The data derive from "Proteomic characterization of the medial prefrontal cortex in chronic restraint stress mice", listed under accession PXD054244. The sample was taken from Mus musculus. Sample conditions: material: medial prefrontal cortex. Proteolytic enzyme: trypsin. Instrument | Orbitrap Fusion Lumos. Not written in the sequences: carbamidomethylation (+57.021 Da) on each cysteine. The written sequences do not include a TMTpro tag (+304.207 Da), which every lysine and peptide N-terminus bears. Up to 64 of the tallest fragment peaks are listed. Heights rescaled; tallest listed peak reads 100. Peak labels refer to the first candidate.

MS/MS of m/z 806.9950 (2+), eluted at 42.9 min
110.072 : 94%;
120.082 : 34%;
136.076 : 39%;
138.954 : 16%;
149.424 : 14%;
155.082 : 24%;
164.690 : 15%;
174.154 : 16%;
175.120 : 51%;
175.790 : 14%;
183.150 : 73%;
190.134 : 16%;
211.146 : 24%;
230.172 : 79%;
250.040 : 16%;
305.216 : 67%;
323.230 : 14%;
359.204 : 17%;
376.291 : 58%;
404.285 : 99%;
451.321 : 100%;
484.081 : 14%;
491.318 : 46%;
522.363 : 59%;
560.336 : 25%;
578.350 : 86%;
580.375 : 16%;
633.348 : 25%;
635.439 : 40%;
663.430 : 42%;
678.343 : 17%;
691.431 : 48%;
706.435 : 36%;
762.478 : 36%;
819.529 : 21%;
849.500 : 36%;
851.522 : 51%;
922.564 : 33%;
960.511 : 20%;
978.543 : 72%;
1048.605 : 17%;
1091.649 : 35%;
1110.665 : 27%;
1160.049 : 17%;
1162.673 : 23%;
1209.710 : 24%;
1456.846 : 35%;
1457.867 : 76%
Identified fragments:
y1 +K: 451.32
y2 +A: 522.36
y3 +L: 635.44
y5 +SE: 851.52
y6 +A: 922.56
y9 +SSI: 1209.71
b1 +V: 404.29
b2 +S: 491.32
b3 +S: 578.35
b4 +I: 691.43
b5 +A: 762.48
b6 +S: 849.50
b7 +E: 978.54
b8 +L: 1091.65
b9 +A: 1162.67
b3-18: 560.34
a1: 376.29
tag ion: 305.22
Proposed sequence: VSSIASELAK
Confidence in the match: confident, 99%
Lower-ranked matches: nothing close
PTMs: only the fixed ones; Chemical formula: C59[13C]14H127N13[15N]4O22; Precursor error: +3.8 ppm; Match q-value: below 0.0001; Source protein: Golgb1 protein (Golgb1, B2RWW2); Residues: 1314-1323; Observed mass: 1611.975 Da; Stretches of unproven order: none